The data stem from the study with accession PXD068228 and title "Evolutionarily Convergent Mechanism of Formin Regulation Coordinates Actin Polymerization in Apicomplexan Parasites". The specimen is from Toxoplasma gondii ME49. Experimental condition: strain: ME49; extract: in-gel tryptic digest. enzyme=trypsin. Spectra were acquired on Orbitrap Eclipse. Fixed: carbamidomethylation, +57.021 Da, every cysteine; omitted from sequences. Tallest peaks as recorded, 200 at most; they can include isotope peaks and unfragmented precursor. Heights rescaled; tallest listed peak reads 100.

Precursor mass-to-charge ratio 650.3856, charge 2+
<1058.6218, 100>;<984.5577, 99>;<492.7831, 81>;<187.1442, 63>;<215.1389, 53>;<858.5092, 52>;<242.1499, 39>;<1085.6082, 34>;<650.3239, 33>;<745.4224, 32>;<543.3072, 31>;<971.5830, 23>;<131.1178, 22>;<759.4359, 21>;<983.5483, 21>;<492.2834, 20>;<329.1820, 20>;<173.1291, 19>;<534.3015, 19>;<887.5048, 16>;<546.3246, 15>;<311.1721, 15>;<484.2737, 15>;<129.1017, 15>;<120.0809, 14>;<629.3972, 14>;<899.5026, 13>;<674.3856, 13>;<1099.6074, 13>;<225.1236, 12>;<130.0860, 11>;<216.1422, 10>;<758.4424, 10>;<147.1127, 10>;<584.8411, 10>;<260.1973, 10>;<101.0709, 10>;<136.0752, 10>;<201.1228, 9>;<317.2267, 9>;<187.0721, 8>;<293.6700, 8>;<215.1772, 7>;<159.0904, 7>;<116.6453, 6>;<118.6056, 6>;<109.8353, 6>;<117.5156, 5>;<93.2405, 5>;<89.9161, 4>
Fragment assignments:
- 147.1127: y1
- 260.1973: y2
- 546.3246: y5
- 674.3856: y6
- 745.4224: y7
- 858.5092: y8
- 971.5830: y9
- 1058.6218: y10
- 242.1499: b2
- 329.1820: b3
- 129.1017: y1-18
- 130.0860: y1-17
- 584.8411: y11-18^2
- 225.1236: b2-17
- 311.1721: b3-18
- 101.0709: imm Q
Proposed peptide: LQSILAQNTALK
Probability: 99%
Close rivals: none
Calculated mass: 1298.7558 Da | Error: +0.7 ppm | Share of listed intensity explained: 35% | Bonds covered: 8 of 11 | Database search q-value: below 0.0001 | Protein's organism: Toxoplasma gondii | Measured neutral mass: 1298.757 Da | Order not shown by the fragments: L1-Q2, N8-A10